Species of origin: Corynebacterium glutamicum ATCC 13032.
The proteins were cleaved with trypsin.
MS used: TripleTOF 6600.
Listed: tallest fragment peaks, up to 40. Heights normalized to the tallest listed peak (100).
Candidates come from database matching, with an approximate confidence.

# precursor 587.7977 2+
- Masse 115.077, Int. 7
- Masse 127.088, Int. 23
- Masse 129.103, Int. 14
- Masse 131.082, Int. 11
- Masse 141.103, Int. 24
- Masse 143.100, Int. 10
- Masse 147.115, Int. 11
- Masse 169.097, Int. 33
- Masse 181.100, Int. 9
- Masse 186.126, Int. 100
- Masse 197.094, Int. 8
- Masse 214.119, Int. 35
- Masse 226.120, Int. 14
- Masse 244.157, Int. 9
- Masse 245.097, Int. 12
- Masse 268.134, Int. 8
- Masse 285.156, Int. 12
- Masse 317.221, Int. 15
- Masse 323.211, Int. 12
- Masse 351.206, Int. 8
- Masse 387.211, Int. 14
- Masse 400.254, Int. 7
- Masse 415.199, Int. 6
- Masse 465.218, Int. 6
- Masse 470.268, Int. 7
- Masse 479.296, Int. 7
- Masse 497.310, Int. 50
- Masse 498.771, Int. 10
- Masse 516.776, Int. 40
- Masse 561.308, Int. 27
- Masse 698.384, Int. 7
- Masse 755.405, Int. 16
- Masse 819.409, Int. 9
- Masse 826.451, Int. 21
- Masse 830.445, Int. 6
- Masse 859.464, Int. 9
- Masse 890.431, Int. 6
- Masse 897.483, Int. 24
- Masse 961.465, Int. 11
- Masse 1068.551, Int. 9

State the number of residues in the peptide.
The peptide is 12 residues long.

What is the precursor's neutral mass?
Neutral mass: 1173.581 Da; formula: (m/z − 1.00728) × 2.

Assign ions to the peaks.
147.115  y1 +K
317.221  y3 +GI
561.308  y5 +PM[+15.9949]
819.409  y8 +GSN
890.431  y9 +A
961.465  y10 +A
214.119  b2 +NV
285.156  b3 +A
129.103  y1-H2O
400.254  y4-CH4SO
497.310  y5-CH4SO
698.384  y7-CH4SO
755.405  y8-CH4SO
897.483  y10-CH4SO
197.094  b2-NH3
268.134  b3-NH3
186.126  a2
415.199  int(PM[+15.9949]GI)

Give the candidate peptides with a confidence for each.
- NVAAGSNPM[+15.9949]GIK, 99%

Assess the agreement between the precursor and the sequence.
The expected m/z is 587.7979, making the error -0.3 ppm.

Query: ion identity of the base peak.
That's a2 at m/z 186.126, in other words the first 2 residues (NV), charge 1+, minus CO.

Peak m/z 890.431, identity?
Identity of m/z 890.431: y9 - the last 9 residues (AGSNPMGIK), charge 1+.

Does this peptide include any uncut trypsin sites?
No missed cleavages.